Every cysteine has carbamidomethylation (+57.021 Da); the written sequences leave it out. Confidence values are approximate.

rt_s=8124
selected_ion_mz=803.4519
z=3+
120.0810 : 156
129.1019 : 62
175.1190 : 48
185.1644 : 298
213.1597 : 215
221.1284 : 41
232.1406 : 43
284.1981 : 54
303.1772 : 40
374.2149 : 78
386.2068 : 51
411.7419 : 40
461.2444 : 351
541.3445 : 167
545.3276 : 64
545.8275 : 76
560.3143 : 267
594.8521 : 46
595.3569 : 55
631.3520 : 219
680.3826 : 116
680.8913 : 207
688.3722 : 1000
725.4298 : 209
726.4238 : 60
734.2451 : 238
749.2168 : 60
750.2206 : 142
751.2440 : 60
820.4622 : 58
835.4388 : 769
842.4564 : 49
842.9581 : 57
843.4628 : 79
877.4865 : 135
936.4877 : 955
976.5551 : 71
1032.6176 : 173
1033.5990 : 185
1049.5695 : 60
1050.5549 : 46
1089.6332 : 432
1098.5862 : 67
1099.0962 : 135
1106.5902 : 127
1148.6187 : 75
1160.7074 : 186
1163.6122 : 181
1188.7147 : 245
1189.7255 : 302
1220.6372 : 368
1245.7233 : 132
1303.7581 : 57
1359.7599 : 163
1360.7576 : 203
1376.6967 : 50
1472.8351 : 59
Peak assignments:
| m/z | ion |
|---|---|
| 175.1190 | y1 |
| 232.1406 | y2 |
| 303.1772 | y3 |
| 374.2149 | y4 |
| 461.2444 | y5 |
| 560.3143 | y6 |
| 631.3520 | y7 |
| 688.3722 | y8 |
| 835.4388 | y9 |
| 936.4877 | y10 |
| 1049.5695 | y11 |
| 1106.5902 | y12 |
| 1163.6122 | y13 |
| 1220.6372 | y14 |
| 842.4564 | y19^2 |
| 1098.5862 | y24^2 |
| 213.1597 | b2 |
| 284.1981 | b3 |
| 541.3445 | b5 |
| 725.4298 | b7 |
| 411.7419 | b8^2 |
| 1032.6176 | b10 |
| 1089.6332 | b11 |
| 545.3276 | b11^2 |
| 1188.7147 | b12 |
| 594.8521 | b12^2 |
| 1245.7233 | b13 |
| 1359.7599 | b15 |
| 680.3826 | b15^2 |
| 1472.8351 | b16 |
| 185.1644 | a2 |
| 1160.7074 | a12 |
| 120.0810 | imm(F) |
| 545.8275 | b11^2+i |
| 595.3569 | b12^2+i |
| 842.9581 | y19^2+i |
| 843.4628 | y19^2+2i |
| 1099.0962 | y24^2+i |
| 1189.7255 | b12+i |
| 1360.7576 | b15+i |
First choice: IVATRPSPPLGVGGGLTFGAVSAAGR (0.99)
Mods: none | Formula: C107H178N32O31 | Calculated monoisotopic mass: 2407.3336 Da | Bond coverage: 21 of 25 | Order not fixed by the main ion series: I1-V2, T4-R5, P6-S7, P9-L10

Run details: Digestion: trypsin. MS instrument: Q Exactive.